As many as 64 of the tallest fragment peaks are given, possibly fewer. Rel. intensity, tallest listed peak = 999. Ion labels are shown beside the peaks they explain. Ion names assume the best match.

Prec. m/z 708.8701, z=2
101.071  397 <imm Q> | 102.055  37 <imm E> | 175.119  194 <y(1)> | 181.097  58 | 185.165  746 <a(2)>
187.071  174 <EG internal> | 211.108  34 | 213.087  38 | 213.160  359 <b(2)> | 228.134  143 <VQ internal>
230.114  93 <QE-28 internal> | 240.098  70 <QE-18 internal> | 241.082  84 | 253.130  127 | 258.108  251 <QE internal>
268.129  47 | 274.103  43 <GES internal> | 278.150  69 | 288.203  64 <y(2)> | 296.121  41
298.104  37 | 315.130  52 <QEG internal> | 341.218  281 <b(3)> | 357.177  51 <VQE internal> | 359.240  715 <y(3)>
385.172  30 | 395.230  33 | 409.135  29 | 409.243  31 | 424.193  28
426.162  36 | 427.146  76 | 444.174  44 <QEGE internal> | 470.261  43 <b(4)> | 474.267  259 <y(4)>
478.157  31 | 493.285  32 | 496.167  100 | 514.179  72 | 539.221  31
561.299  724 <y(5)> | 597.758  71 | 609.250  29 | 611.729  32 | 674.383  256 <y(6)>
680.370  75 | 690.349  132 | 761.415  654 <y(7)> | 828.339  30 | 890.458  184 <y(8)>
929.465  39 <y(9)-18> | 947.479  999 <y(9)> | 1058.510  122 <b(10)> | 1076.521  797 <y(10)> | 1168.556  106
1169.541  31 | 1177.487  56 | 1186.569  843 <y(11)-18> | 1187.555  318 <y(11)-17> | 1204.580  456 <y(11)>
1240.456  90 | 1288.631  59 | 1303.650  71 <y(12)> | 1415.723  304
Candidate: IVQEGESISN[+0.9840]AIR (confident, 98%)
Calculated monoisotopic mass: 1415.7256 Da | Error: +0.0 ppm | Bonds covered: 12 of 12 | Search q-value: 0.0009 | From protein: Uncharacterized protein (NCAV_0134, A0A2K5ANW8) | Protein positions: 84-96 | Protein's organism: Candidatus Nitrosocaldus | Order not shown by the fragments: none

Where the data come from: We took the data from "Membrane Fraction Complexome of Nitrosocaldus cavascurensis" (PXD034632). Taxon: Candidatus Nitrosocaldus cavascurensis. Digested with trypsin. Measurements were performed with Q Exactive HF as the instrument. The peak lists were processed by MaxQuant, which moves fragments of known charge to their 1+ m/z.